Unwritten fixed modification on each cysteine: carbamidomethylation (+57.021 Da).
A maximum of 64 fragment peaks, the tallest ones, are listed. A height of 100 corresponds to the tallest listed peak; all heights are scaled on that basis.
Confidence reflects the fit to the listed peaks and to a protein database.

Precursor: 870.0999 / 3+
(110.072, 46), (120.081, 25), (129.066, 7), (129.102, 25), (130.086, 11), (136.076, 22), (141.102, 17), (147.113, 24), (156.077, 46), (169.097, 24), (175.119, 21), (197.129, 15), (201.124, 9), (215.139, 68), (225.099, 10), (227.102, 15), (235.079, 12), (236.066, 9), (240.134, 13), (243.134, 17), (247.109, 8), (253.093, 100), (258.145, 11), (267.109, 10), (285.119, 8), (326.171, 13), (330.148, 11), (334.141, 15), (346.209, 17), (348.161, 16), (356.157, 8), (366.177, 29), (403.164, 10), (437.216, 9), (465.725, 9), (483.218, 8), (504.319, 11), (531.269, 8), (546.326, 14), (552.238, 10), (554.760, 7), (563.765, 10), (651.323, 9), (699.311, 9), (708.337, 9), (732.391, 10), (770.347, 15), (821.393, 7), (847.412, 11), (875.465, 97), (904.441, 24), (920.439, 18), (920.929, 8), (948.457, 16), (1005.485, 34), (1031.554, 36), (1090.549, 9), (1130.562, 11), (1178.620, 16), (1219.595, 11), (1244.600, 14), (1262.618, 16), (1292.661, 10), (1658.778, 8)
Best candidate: EIPAANEVQHTLSNVTGN[Deamidated]ADSIAQK (high)
Modifications: deamidation on N18
Calculated monoisotopic mass: 2607.2776 Da
Neutral mass: 2607.278 Da
Order not shown by the fragments: E1-I2, P3-V15, A19-D20, S21-I22, A23-Q24
Fragment annotation:
(110.072, 46) Imm-H, (120.081, 25) ?, (129.066, 7) ?, (129.102, 25) y1-H2O, (130.086, 11) y1-NH3, (136.076, 22) ?, (141.102, 17) ?, (147.113, 24) y1, (156.077, 46) ?, (169.097, 24) ?, (175.119, 21) ?, (197.129, 15) ?, (201.124, 9) ?, (215.139, 68) a2, (225.099, 10) ?, (227.102, 15) ?, (235.079, 12) ?, (236.066, 9) ?, (240.134, 13) PAA internal, (243.134, 17) b2, (247.109, 8) ?, (253.093, 100) ?, (258.145, 11) y2-NH3, (267.109, 10) ?, (285.119, 8) ?, (326.171, 13) ?, (330.148, 11) ?, (334.141, 15) ?, (346.209, 17) y3, (348.161, 16) ?, (356.157, 8) ?, (366.177, 29) ?, (403.164, 10) ?, (437.216, 9) ?, (465.725, 9) ?, (483.218, 8) PAANE internal, (504.319, 11) ?, (531.269, 8) ?, (546.326, 14) y5, (552.238, 10) ?, (554.760, 7) ?, (563.765, 10) ?, (651.323, 9) ?, (699.311, 9) ?, (708.337, 9) ?, (732.391, 10) y7, (770.347, 15) ?, (821.393, 7) ?, (847.412, 11) y8, (875.465, 97) ?, (904.441, 24) y9, (920.439, 18) ?, (920.929, 8) ?, (948.457, 16) ?, (1005.485, 34) y10, (1031.554, 36) ?, (1090.549, 9) ?, (1130.562, 11) ?, (1178.620, 16) ?, (1219.595, 11) ?, (1244.600, 14) ?, (1262.618, 16) ?, (1292.661, 10) ?, (1658.778, 8) ?

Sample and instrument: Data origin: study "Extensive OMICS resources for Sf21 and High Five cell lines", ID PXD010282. Species listed for the study: Spodoptera frugiperda and Trichoplusia ni. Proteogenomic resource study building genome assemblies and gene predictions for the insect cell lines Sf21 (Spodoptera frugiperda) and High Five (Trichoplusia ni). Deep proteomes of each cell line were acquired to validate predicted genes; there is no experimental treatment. Sample details: strain: Sf21; material: cells; extract: tryptic peptides, high pH reversed-phase prefractionated; method: MaxQuant Andromeda peak list, HCD FTMS. Cleaved with trypsin. These are deconvoluted peaks, so an ion of higher charge, the precursor included, can appear at its 1+ m/z.